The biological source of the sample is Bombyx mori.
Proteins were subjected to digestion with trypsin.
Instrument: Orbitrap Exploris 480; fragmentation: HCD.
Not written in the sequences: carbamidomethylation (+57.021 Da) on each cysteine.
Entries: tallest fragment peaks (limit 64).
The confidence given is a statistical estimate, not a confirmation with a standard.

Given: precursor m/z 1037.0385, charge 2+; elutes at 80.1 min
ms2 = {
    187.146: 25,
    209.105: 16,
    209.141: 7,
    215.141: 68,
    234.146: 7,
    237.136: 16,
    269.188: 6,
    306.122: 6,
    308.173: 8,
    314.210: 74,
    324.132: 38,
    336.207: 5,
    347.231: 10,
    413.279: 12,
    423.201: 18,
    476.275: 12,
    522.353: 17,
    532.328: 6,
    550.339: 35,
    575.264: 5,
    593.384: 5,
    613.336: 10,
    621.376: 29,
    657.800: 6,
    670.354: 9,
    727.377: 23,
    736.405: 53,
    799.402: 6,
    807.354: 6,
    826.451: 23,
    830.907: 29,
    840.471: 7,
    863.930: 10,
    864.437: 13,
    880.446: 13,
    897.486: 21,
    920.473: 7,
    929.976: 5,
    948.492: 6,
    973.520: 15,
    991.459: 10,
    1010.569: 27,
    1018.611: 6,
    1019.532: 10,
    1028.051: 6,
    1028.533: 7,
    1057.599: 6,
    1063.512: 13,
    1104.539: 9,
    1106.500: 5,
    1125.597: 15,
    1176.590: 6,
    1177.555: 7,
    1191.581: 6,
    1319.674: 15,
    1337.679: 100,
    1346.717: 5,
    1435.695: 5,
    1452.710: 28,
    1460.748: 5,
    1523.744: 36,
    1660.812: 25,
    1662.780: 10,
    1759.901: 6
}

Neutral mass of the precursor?
By the relation M = (m/z − 1.00728) × 2, M is 2072.062 Da.

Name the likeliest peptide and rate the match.
TLVVHADPDDLGLGGHELSK (high, 99%)

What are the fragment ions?
234.146 (y2), 347.231 (y3), 476.275 (y4), 613.336 (y5), 670.354 (y6), 727.377 (y7), 840.471 (y8), 897.486 (y9), 1010.569 (y10), 1125.597 (y11), 1337.679 (y13), 1452.710 (y14), 1523.744 (y15), 1660.812 (y16), 830.907 (y16^2), 880.446 (y17^2), 929.976 (y18^2), 215.141 (b2), 314.210 (b3), 413.279 (b4), 550.339 (b5), 621.376 (b6), 736.405 (b7), 948.492 (b9), 1063.512 (b10), 1176.590 (b11), 1346.717 (b13), 1460.748 (b15), 799.402 (b16^2), 863.930 (b17^2), 920.473 (b18^2), 1319.674 (y13-H2O), 532.328 (b5-H2O), 187.146 (a2), 593.384 (a6), 1028.533 (prec-NH3^2), 209.105 (internal-HA), 209.141 (internal-VH-CO), 237.136 (internal-VH), 308.173 (internal-VHA), 324.132 (internal-HAD), 336.207 (internal-VVH), 423.201 (internal-VHAD), 864.437 (b17^2 M+1)

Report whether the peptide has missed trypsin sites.
The peptide contains none.

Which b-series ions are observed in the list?
b2, b3, b4, b5, b6, b7, b9, b10, b11, b13, b15, b16, b17 and b18.

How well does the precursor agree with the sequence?
The computed m/z is 1037.0342; the error is therefore +4.2 ppm.